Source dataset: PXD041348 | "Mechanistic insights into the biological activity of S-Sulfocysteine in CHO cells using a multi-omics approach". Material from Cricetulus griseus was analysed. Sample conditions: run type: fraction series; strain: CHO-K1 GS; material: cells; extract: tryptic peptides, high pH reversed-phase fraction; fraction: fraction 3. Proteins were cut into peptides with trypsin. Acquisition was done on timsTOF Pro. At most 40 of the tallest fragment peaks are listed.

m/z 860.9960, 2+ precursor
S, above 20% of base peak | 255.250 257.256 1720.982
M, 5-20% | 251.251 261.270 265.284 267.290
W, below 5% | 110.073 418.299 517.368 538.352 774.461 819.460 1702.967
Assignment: [+304.2071]-LVQEQGSHSK[+304.2071]
Estimated confidence: fairly high, 90%
Close rivals: -
Calculated monoisotopic mass: 1719.9765 Da
Explained intensity: 48%
Backbone bonds with an ion: 5 of 9
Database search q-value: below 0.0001
From protein: Myosin-10 (Myh10, A0A8C2MF92)
Position in protein: 563-572
Species: Cricetulus griseus
Peak annotations: 538.352 (y2 +SK[+304.2071]); 819.460 (y5 +GSH); 418.299 (b1 +[+304.2071]-L); 517.368 (b2 +V); 774.461 (b4 +QE); 1720.982 (prec); 110.073 (imm H)